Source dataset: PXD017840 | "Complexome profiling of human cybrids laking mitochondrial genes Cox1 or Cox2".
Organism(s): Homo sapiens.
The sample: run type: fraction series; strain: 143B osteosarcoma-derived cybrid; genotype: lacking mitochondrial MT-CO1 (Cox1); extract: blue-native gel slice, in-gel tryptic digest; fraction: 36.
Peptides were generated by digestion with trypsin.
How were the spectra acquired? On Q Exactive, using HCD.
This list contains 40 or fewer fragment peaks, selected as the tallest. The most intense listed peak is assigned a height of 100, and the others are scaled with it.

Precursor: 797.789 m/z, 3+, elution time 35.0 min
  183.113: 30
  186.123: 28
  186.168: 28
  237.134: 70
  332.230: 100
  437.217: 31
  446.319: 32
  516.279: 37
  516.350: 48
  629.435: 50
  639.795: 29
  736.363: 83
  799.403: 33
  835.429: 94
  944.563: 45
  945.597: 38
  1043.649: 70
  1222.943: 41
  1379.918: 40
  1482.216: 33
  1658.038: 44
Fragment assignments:
y2 +K(cam)K	332.230
y4 +AI	516.350
y5 +L	629.435
y9	1043.649
b2 +VH	237.134
b4 +AE	437.217
b7 +LAD	736.363
b8 +V	835.429
b10-H2O²⁺	516.279
Potential peptides: {"VHAELADVLTEAVVDSILAIK(cam)K": "30%", "VHAELADVLTEAVVDSILAIKK(cam)": "10%", "none of these": "60%"}
Measured neutral mass: 2390.345 Da